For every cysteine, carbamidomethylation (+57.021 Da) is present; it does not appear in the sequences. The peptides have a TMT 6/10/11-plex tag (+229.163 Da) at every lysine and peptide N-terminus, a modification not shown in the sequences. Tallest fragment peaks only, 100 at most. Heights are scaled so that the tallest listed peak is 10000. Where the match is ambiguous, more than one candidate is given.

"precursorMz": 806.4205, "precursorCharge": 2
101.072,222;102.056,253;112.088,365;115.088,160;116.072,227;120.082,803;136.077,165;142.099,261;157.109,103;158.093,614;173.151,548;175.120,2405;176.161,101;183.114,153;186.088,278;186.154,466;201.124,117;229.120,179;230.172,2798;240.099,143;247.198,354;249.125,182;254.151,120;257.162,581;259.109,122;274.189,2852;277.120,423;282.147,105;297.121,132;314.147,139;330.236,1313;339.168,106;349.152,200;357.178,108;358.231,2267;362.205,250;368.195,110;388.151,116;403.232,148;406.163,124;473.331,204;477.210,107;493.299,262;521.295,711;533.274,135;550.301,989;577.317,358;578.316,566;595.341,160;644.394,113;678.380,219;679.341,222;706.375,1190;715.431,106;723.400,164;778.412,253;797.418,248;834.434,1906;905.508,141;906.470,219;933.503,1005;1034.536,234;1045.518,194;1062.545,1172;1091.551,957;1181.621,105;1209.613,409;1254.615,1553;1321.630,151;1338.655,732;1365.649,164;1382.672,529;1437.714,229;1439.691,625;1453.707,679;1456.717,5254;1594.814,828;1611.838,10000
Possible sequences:
1. QYGQQVEFEVR [very strong]
Modified residues: only the fixed ones
Elemental formula: C69[13C]4H111N18[15N]O22
Calculated monoisotopic mass: 1610.8256 Da
Intensity explained: 77%
Bonds covered: 10 of 10
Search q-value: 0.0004
Species: Cupriavidus necator
Residues the ladder does not order: none
Peak labels: 175.12 = y1; 274.19 = y2; 403.23 = y3; 550.30 = y4; 679.34 = y5; 778.41 = y6; 906.47 = y7; 1034.54 = y8; 1091.55 = y9; 1254.62 = y10; 358.23 = b1; 521.30 = b2; 578.32 = b3; 706.38 = b4; 834.43 = b5; 933.50 = b6; 1062.55 = b7; 1209.61 = b8; 1338.66 = b9; 1437.71 = b10; 157.11 = y1-H2O; 158.09 = y1-NH3; 257.16 = y2-NH3; 533.27 = y4-NH3; 1045.52 = b7-NH3; 1321.63 = b9-NH3; 330.24 = a1; 493.30 = a2; 678.38 = a4; 905.51 = a6; 1181.62 = a8; 797.42 = parent-H2O²⁺; 1611.84 = parent; 186.09 = int(GQ); 201.12 = int(VE-CO); 229.12 = int(VE); 249.13 = int(EF-CO); 259.11 = int(EF-H2O); 277.12 = int(EF); 314.15 = int(GQQ); 339.17 = int(QVE-H2O); 349.15 = int(YGQ); 357.18 = int(QVE); 388.15 = int(EFE-H2O); 406.16 = int(EFE); 477.21 = int(YGQQ); 101.07 = Q immonium; 102.06 = E immonium; 112.09 = R-NH3 immonium; 120.08 = F immonium; 136.08 = Y immonium; 230.17 = cleaved tag

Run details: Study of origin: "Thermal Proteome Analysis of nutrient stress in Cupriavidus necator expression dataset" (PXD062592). Sample species: Cupriavidus necator H16. The digestion used trypsin. Measurements were performed with Q Exactive as the instrument. Fragment m/z values are singly charged equivalents where a charge could be assigned, and as recorded otherwise.